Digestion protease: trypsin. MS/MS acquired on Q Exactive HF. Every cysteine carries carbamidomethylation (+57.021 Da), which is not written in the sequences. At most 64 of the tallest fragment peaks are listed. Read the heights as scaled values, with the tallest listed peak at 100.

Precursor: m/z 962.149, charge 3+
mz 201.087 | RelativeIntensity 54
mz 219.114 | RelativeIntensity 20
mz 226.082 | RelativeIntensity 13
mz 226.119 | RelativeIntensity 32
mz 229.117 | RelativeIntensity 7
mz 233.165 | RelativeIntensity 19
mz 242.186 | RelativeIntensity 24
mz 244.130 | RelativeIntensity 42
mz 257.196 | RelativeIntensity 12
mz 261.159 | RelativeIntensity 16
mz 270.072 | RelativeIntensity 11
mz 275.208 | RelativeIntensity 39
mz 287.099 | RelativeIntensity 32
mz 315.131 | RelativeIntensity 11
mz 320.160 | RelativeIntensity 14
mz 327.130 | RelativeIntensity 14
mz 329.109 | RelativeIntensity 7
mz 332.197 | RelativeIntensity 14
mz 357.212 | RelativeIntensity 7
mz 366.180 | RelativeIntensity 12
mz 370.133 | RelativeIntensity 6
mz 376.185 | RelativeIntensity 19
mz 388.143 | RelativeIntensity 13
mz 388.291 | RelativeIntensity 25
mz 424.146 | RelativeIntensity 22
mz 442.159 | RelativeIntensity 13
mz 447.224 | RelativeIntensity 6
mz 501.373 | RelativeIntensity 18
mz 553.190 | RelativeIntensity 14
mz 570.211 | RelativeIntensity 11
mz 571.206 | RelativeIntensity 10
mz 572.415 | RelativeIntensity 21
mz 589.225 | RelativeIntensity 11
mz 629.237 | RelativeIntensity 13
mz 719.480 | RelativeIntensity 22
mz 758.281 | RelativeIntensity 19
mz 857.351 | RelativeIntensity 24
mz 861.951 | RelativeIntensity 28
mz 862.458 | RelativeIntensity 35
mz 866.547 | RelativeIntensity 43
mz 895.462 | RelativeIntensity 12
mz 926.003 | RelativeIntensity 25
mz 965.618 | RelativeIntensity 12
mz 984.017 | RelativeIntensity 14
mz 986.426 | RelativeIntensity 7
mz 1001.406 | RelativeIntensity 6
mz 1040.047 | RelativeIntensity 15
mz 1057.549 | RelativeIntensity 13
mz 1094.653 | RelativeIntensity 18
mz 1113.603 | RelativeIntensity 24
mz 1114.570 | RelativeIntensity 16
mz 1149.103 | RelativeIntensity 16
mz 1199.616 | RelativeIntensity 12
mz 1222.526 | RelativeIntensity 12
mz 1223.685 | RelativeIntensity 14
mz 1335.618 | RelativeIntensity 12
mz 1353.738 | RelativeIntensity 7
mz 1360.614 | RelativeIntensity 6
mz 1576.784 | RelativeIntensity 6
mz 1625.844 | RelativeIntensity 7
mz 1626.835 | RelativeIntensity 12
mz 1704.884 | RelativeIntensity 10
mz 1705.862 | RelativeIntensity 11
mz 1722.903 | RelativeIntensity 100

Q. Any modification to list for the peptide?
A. None to report.

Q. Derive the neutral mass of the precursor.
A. In daltons, 2883.425, from (m/z − 1.00728) × 3.

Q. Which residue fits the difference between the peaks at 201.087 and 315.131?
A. The difference is 114.044, which corresponds to asparagine (N), residue mass 114.043.

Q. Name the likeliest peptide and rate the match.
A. AENGDTAFLDKPGSEEEEVFFALLKK
ID confidence: secure, 99%

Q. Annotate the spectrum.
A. [(1722.903, "y15+"), (201.087, "b2+"), (866.547, "y7+"), (244.130, "DK internal"), (275.208, "y2+"), (862.458, "y15++ iso1"), (287.099, "NGD internal"), (861.951, "y15++"), (926.003, "y16++"), (388.291, "y3+"), (242.186, "LK internal"), (1113.603, "y19++"), (719.480, "y6+"), (572.415, "y5+"), (219.114, "AF internal"), (233.165, "FL-CO internal"), (376.185, "FLD internal"), (1094.653, "y9+"), (501.373, "y4+"), (1149.103, "y20++"), (261.159, "FL internal"), (1040.047, "y18++"), (1223.685, "y10+"), (320.160, "TAF internal"), (332.197, "AFL internal"), (388.143, "NGDT internal"), (629.237, "PGSEEE internal"), (257.196, "y2-H2O+"), (1199.616, "y21++"), (965.618, "y8+"), (366.180, "FFA internal"), (1626.835, "y14+ iso1"), (1705.862, "y15-NH3+"), (315.131, "b3+"), (570.211, "b6-H2O+"), (571.206, "b6-NH3+"), (1704.884, "y15-H2O+"), (357.212, "LDK internal"), (229.117, "LD internal"), (1625.844, "y14+"), (447.224, "AFLD internal")]

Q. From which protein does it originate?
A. Adenosylhomocysteinase (ahcY, A0A1I7MV39, Hyphomicrobium facile), residues 147 to 172.

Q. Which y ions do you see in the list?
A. y2, y3, y4, y5, y6, y7, y8, y9, y10, y14, y15, y16, y18, y19, y20 and y21.